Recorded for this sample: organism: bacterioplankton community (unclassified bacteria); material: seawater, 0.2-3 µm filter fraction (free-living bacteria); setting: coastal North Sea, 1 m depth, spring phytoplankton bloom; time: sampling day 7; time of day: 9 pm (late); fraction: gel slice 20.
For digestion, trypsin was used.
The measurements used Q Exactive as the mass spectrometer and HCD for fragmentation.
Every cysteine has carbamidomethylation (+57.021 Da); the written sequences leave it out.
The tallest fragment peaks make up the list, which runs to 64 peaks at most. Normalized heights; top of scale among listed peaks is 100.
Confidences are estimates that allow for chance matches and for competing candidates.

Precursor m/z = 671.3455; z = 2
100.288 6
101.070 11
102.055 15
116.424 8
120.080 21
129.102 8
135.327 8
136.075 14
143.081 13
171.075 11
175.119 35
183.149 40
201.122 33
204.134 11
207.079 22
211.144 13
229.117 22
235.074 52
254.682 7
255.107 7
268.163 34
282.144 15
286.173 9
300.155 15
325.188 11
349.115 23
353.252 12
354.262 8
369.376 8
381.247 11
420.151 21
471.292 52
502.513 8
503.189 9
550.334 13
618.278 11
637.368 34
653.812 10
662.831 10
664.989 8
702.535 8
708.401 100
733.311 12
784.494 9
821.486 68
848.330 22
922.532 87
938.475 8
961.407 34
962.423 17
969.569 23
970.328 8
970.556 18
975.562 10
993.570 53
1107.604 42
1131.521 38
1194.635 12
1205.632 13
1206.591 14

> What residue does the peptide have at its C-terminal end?
Arginine (R)

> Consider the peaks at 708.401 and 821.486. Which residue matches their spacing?
Between the peaks lies a gap of 113.085, matching leucine or isoleucine (L/I), for which the residue mass is 113.084.

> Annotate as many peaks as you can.
175.119: y1
550.334: y4
637.368: y5
708.401: y6
821.486: y7
922.532: y8
993.570: y9
1107.604: y10
1194.635: y11
235.074: b2
349.115: b3
420.151: b4
975.562: y9-H2O
171.075: b2-CH4SO
503.189: b5-H2O
207.079: a2
662.831: prec-NH3++
268.163: internal ATL-H2O
286.173: internal ATL
136.075: Y immonium

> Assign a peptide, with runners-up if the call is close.
- M[+15.9949]SNATLASYIVR: 0.99

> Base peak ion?
Peak at m/z 708.401, assigned y6: the last 6 residues (ASYIVR), charge 1+.

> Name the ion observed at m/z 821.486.
The ion at m/z 821.486 is y7, corresponding to the last 7 residues (LASYIVR), charge 1+.